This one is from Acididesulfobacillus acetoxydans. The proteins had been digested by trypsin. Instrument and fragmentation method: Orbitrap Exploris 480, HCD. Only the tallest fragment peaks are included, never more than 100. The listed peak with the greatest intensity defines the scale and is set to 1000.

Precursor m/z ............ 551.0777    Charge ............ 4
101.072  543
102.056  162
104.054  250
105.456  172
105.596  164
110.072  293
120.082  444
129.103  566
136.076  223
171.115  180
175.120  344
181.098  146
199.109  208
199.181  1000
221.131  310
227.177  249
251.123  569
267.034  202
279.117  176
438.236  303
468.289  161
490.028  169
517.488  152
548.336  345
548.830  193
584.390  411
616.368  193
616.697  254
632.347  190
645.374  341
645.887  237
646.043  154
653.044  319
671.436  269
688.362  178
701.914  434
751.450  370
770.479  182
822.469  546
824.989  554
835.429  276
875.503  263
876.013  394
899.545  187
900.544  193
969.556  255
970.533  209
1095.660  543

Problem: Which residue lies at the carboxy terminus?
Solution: R, that is, arginine.

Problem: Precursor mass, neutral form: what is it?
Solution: In daltons, 2200.282, from (m/z − 1.00728) × 4.

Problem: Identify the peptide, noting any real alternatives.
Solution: LIQPTFVIGHPVEVSPLAKR, 99%

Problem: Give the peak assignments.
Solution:
Imm-Q	101.072
Imm-E	102.056
Imm-H	110.072
Imm-F	120.082
internal IG	171.115
y(1)	175.120
internal PT-H2O	181.098
internal PT	199.109
a(2)	199.181
b(2)	227.177
y(13) 3+	468.289
y(10) 2+	548.336
y(5)	584.390
y(17) 3+	616.368
y(17) 3+ 13C	616.697
y(12) 2+	645.374
y(6)	671.436
y(13) 2+	701.914
y(14) 2+	751.450
y(7)	770.479
y(15) 2+	824.989
y(16) 2+	875.503
y(8)	899.545
y(8) 13C	900.544
y(10)	1095.660

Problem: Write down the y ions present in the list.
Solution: y1, y5, y6, y7, y8, y10, y12, y13, y14, y15, y16 and y17.

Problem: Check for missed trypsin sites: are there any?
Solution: Yes: after K19 (1 in all).

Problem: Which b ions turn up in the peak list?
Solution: b2.